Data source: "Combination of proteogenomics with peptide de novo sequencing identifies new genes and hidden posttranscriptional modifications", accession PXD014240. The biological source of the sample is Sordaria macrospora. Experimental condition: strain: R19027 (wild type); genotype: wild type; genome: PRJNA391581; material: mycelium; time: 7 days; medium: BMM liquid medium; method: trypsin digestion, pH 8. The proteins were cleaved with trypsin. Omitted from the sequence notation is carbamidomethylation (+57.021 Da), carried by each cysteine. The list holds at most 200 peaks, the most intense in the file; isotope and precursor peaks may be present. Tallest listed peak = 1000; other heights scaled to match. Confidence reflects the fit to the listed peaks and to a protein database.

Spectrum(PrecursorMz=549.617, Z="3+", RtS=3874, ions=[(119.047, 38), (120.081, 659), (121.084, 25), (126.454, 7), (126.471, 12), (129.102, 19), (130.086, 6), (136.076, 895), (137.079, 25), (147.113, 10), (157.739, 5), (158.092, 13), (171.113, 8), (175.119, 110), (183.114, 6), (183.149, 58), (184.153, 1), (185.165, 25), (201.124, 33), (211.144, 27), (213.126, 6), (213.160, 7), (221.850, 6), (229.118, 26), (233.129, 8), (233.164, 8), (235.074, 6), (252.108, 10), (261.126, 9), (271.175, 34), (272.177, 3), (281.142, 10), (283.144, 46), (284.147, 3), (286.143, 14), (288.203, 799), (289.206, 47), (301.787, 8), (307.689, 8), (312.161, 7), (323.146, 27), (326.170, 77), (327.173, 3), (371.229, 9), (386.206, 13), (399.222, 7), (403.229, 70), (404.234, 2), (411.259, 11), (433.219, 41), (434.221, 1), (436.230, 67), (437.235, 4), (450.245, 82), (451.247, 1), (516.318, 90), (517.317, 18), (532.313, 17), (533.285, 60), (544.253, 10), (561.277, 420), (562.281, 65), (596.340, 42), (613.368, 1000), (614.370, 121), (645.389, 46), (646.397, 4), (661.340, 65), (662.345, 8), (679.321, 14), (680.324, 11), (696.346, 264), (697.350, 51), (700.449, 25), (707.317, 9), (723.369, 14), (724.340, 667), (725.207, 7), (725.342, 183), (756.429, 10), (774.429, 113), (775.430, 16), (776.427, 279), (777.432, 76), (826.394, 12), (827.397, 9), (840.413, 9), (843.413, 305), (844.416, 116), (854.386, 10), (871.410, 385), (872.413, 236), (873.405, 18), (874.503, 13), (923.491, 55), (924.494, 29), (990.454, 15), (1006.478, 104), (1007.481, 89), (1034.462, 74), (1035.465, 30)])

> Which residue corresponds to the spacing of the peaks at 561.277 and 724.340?
Gap 163.063: tyrosine (Y), residue mass 163.063.

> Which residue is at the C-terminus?
Arginine, written R.

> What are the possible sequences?
REFQYFYPLDIR
P(correct): 99%
Lower-ranked matches: none found

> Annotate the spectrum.
120.081 [imm. F] | 121.084 [imm. F isotope] | 136.076 [imm. Y] | 137.079 [imm. Y isotope] | 158.092 [y1-NH3] | 175.119 [y1] | 183.149 [internal PL-CO] | 184.153 [internal PL-CO isotope] | 201.124 [internal LD-CO] | 211.144 [internal PL] | 229.118 [internal LD] | 233.129 [internal YP-CO] | 261.126 [internal YP] | 271.175 [y2-NH3] | 272.177 [y2-NH3 isotope] | 281.142 [b4++] | 288.203 [y2] | 289.206 [y2 isotope] | 326.170 [internal PLD] | 327.173 [internal PLD isotope] | 386.206 [y3-NH3] | 403.229 [y3] | 404.234 [y3 isotope] | 433.219 [b3] | 434.221 [b3 isotope] | 516.318 [y4] | 517.317 [y4 isotope] | 533.285 [a4] | 544.253 [b4-NH3] | 561.277 [b4] | 562.281 [b4 isotope] | 596.340 [y5-NH3] | 613.368 [y5] | 614.370 [y5 isotope] | 696.346 [a5] | 697.350 [a5 isotope] | 707.317 [b5-NH3] | 724.340 [b5] | 725.342 [b5 isotope] | 776.427 [y6] | 777.432 [y6 isotope] | 843.413 [a6] | 844.416 [a6 isotope] | 854.386 [b6-NH3] | 871.410 [b6] | 872.413 [b6 isotope] | 923.491 [y7] | 924.494 [y7 isotope] | 1006.478 [a7] | 1007.481 [a7 isotope] | 1034.462 [b7] | 1035.465 [b7 isotope]

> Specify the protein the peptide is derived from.
leucine--tRNA ligase (SMACR_08166, A0A8S8ZKG9), residues 705 to 716.

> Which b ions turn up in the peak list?
b3, b4, b5, b6 and b7.

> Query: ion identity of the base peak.
The identity of the m/z 613.368 peak is y5: the last 5 residues (PLDIR), charge 1+.

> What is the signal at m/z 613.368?
m/z 613.368 is due to y5, that is, the last 5 residues (PLDIR), charge 1+.